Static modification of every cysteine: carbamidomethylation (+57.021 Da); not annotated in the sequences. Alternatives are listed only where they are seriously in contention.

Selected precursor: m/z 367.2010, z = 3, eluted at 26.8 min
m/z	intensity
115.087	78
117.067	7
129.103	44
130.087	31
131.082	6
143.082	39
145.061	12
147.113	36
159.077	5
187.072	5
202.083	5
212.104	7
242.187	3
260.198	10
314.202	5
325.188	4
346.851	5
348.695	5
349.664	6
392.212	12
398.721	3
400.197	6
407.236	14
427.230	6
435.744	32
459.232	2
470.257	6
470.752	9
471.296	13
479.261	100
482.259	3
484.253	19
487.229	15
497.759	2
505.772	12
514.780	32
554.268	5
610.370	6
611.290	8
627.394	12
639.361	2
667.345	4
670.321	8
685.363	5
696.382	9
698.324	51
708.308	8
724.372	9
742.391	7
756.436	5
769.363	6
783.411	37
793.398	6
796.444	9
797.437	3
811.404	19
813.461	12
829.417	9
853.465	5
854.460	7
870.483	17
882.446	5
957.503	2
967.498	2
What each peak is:
  147.11 y1
  260.20 y2
  471.30 y4
  627.39 y5
  314.20 y5++
  756.44 y6
  813.46 y7
  407.24 y7++
  870.48 y8
  435.74 y8++
  479.26 y9++
  514.78 y10++
  143.08 b2
  129.10 y1-H2O
  130.09 y1-NH3
  242.19 y2-H2O
  610.37 y5-NH3
  398.72 y7-NH3++
  427.23 y8-NH3++
  470.26 y9-H2O++
  470.75 y9-NH3++
  505.77 y10-H2O++
  212.10 b3-H2O
  611.29 b7-H2O
  115.09 a2
  117.07 internal SG-CO
  131.08 internal AS-CO
  145.06 internal SG
  159.08 internal AS
  187.07 internal GE
  202.08 internal SGG
  325.19 internal PNL
  400.20 internal GGER
Likeliest peptide: AASGGERPNLK
Reliability: 99%
Modifications: none
Molecular formula: C45H78N16O16
Calculated monoisotopic mass: 1098.5782 Da
Intensity explained: 67%

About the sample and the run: Taxonomy: Homo sapiens. Dissociation method: HCD.